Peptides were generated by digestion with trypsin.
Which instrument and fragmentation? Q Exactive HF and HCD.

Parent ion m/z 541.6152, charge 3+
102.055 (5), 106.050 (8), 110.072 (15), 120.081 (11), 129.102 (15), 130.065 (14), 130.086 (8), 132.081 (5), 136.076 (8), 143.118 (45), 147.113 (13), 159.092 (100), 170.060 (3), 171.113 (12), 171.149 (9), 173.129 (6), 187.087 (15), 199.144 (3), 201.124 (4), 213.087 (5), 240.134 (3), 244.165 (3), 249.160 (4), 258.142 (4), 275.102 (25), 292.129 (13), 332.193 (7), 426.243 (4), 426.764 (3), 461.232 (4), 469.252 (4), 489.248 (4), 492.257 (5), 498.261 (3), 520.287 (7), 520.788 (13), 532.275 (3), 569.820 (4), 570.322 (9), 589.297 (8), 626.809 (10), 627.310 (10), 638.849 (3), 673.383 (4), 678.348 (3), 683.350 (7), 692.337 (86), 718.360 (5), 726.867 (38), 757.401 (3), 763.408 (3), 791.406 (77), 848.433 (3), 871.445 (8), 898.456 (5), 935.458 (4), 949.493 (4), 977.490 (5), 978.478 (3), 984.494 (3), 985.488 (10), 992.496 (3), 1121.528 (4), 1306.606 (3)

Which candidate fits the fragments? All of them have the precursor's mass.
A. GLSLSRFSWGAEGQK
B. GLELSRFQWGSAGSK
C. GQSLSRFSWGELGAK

GLSLSRFSWGAEGQK, option A. Per candidate, the matched b and y ions number 10 for A, 4 for B and 1 for C.

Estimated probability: 99%
Ions assigned: 159.092 [imm(W)], 143.118 [a2], 726.867 [y13(2+)], 129.102 [y1-H2O], 147.113 [y1], 171.113 [b2], 120.081 [imm(F)], 627.310 [y11(2+) iso1], 626.809 [y11(2+)], 589.297 [y6], 130.086 [y1-NH3], 332.193 [y3], 683.350 [y12(2+)], 102.055 [imm(E)], 718.360 [y13-NH3(2+)], 258.142 [b3], 461.232 [y4], 240.134 [b3-H2O], 532.275 [y5]